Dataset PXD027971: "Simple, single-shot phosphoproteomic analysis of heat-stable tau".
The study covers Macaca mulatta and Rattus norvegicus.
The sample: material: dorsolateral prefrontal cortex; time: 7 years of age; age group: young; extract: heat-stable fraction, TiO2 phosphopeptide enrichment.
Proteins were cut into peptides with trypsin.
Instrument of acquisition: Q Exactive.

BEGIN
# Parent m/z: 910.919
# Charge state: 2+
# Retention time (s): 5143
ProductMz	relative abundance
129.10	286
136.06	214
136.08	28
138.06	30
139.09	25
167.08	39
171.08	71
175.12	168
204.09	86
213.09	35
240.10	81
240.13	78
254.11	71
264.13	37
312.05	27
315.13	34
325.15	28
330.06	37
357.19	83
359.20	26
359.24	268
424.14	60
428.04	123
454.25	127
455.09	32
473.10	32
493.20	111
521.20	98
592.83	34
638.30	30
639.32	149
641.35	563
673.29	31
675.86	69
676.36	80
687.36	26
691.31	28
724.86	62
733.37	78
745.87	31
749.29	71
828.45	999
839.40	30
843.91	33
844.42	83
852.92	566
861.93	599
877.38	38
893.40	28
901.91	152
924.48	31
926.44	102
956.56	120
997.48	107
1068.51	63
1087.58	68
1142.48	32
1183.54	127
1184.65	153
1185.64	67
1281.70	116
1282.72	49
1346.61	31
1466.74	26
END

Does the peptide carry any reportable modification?
Affirmative: phosphorylation on S4.

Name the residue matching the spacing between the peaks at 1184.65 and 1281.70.
The residue mass of proline (P) is 97.05, which matches the gap of 97.05.

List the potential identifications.
* EQDS[Phospho]PPMKPGSLDAIR: 0.99

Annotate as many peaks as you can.
y8 828.45
prec-H3PO4^2+ 861.93
y12^2+ 641.35
y3 359.24
y1 175.12
y11 1184.65
prec-H2O^2+ 901.91
internal PPMK 454.25
y9 956.56
y12 1281.70
internal PMK 357.19
b2-H2O 240.10
y13-H3PO4^2+ iso1 676.36
y14-H3PO4^2+ 733.37
y13-H3PO4^2+ 675.86
y10 1087.58
y13^2+ 724.86
y11^2+ 592.83

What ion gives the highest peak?
You are looking at y8 at m/z 828.45, which corresponds to the last 8 residues (PGSLDAIR), charge 1+.

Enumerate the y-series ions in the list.
y1, y3, y8, y9, y10, y11, y12 and y13.

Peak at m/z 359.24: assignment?
The signal at m/z 359.24 corresponds to y3, namely the last 3 residues (AIR), charge 1+.

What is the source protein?
Reticulon (RTN1, I2CY00, Macaca mulatta), residues 484 to 499.